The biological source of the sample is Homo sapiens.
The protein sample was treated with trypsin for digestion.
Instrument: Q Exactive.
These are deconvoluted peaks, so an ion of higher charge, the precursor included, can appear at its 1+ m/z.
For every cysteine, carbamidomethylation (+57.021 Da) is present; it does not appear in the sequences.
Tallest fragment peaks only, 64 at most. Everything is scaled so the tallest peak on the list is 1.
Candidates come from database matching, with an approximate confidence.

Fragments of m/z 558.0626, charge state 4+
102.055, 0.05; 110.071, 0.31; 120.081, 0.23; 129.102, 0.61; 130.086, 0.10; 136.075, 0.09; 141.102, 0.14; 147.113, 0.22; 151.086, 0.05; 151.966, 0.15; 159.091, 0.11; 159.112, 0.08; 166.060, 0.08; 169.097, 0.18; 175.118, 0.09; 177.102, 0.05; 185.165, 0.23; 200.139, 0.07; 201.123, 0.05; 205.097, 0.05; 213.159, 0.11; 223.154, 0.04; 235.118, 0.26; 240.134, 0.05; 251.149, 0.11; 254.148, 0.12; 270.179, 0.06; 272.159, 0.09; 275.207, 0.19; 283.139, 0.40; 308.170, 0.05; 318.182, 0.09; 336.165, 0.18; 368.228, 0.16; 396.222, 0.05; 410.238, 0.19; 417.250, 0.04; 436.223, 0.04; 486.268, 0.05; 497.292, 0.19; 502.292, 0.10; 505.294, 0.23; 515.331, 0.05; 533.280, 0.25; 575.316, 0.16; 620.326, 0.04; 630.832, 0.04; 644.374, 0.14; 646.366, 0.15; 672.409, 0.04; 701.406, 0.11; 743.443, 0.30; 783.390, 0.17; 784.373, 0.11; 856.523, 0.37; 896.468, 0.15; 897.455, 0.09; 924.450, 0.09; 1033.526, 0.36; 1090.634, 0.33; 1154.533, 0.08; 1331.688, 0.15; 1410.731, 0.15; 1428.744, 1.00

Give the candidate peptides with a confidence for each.
LVGFISAIPANIHIYDTEKK, near certain, 99%

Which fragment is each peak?
immonium E 102.055 | immonium H 110.071 | immonium F 120.081 | y1-H2O 129.102 | y1-NH3 130.086 | immonium Y 136.075 | y1 147.113 | a2 185.165 | b2 213.159 | internal ISA-H2O 254.148 | b3 270.179 | internal ISA 272.159 | y2 275.207 | internal PAN 283.139 | internal GFI 318.182 | internal IPAN 396.222 | b4 417.250 | y4 505.294 | internal PANIH 533.280 | y5 620.326 | y10²⁺ 630.832 | internal PANIHI 646.366 | y6 783.390 | y7 896.468 | y8 1033.526 | y11 1331.688 | y12-H2O 1410.731 | y12 1428.744

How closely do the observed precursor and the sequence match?
The theoretical m/z is 558.0624, which gives an error of +0.4 ppm.

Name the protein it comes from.
Glycylpeptide N-tetradecanoyltransferase 1 (NMT1, P30419), residues 222 to 241.

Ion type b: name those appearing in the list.
b2, b3 and b4.

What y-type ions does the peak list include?
y1, y2, y4, y5, y6, y7, y8, y10, y11 and y12.